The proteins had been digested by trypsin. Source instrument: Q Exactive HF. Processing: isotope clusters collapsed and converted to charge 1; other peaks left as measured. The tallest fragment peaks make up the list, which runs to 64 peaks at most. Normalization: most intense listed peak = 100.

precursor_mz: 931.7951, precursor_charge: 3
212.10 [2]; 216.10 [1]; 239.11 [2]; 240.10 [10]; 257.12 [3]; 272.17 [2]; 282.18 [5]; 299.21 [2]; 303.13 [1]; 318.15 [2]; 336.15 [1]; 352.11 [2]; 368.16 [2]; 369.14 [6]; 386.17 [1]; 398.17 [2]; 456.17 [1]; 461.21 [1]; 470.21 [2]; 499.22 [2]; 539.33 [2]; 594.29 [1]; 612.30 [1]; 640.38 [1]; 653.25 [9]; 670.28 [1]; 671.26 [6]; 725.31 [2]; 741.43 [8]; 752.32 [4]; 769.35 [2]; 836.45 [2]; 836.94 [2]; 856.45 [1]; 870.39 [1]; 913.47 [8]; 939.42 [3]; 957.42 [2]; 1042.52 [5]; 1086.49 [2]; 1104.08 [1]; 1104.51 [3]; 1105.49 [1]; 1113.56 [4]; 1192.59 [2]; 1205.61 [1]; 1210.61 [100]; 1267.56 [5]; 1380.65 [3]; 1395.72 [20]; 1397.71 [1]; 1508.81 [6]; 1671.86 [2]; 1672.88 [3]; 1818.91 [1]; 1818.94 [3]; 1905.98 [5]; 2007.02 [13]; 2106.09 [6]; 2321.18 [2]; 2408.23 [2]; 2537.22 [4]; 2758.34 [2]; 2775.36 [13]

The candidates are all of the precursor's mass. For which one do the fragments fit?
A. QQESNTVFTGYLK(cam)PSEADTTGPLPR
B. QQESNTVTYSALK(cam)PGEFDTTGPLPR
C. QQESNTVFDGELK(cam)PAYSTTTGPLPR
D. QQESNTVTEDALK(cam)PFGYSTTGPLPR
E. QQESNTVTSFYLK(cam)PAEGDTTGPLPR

E; QQESNTVTSFYLK(cam)PAEGDTTGPLPR. Tally of matched b and y ions: 13 for A, 14 for B, 12 for C, 13 for D and 22 for E.

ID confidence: highly likely
Assigned peaks: internal NT (216.10) | b(2)-H2O (239.11) | b(2)-NH3 (240.10) | b(2) (257.12) | y(2) (272.17) | internal LK(cam) (299.21) | internal SNT (303.13) | internal TSF-H2O (318.15) | internal TSF (336.15) | b(3)-H2O (368.16) | b(3)-NH3 (369.14) | b(3) (386.17) | internal SFY (398.17) | b(4)-NH3 (456.17) | internal TSFY (499.22) | y(5) (539.33) | y(6) (640.38) | b(6)-H2O (670.28) | b(6)-NH3 (671.26) | y(7) (741.43) | b(7)-H2O (769.35) | y(8) (856.45) | b(8)-H2O (870.39) | y(9) (913.47) | b(9)-H2O (957.42) | y(10) (1042.52) | y(20)++ (1104.08) | b(10)-NH3 (1105.49) | y(11) (1113.56) | y(12)-H2O (1192.59) | y(12) (1210.61) | b(11)-H2O (1267.56) | b(12)-H2O (1380.65) | y(13) (1395.72) | y(14) (1508.81) | y(15) (1671.86) | y(16) (1818.94) | y(17) (1905.98) | y(18) (2007.02) | y(19) (2106.09) | y(21) (2321.18) | y(22) (2408.23) | y(23) (2537.22)